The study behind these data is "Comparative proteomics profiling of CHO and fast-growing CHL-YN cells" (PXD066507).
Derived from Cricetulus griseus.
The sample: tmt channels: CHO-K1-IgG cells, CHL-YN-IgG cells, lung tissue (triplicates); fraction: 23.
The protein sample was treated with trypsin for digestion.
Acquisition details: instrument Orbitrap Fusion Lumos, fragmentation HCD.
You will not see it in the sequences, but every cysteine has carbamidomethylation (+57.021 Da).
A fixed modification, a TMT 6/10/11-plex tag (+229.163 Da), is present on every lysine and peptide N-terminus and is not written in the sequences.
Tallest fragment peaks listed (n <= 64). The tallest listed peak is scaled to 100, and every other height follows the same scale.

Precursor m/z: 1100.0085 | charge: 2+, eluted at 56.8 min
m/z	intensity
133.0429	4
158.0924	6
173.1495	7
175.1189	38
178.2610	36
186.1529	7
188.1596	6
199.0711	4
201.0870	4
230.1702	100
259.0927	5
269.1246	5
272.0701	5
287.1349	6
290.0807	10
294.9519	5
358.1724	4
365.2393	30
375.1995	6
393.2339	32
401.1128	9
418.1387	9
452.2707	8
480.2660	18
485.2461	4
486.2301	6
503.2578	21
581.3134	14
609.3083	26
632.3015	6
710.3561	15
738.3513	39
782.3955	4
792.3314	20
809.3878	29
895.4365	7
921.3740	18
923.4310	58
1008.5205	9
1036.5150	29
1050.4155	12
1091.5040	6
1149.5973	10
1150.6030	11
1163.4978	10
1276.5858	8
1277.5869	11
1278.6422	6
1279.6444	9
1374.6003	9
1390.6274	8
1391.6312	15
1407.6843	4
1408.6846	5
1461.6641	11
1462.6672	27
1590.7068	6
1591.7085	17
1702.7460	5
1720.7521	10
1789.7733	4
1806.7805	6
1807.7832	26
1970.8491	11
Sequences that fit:
1. YSEEANLIEECEQAER | very strong, 99%
Modified residues: only the fixed ones; Theoretical neutral mass: 2198.0000 Da; Mass error: +1.1 ppm; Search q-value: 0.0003; From protein: ERO1-like protein alpha (Ero1a, A0A8C2LW91)
Annotated peaks: 133.0429 imm(C(cam)); 158.0924 y1-NH3; 175.1189 y1; 201.0870 int EA; 230.1702 whole tag; 259.0927 int EE; 272.0701 int EC-H2O; 287.1349 y2-NH3; 290.0807 int EC; 358.1724 y3-NH3; 365.2393 a1; 375.1995 y3; 393.2339 b1; 418.1387 int CEQ; 452.2707 a2; 480.2660 b2; 485.2461 y4-H2O; 486.2301 y4-NH3; 503.2578 y4; 581.3134 a3; 609.3083 b3; 632.3015 y5; 710.3561 a4; 738.3513 b4; 792.3314 y6; 809.3878 b5; 895.4365 a6; 921.3740 y7; 923.4310 b6; 1008.5205 a7; 1036.5150 b7; 1050.4155 y8; 1091.5040 prec-NH3++; 1149.5973 b8; 1150.6030 b8 isotope; 1163.4978 y9; 1276.5858 y10; 1277.5869 y10 isotope; 1278.6422 b9; 1279.6444 b9 isotope; 1390.6274 y11; 1407.6843 b10; 1408.6846 b10 isotope; 1461.6641 y12; 1590.7068 y13; 1806.7805 y15; 1807.7832 b13-NH3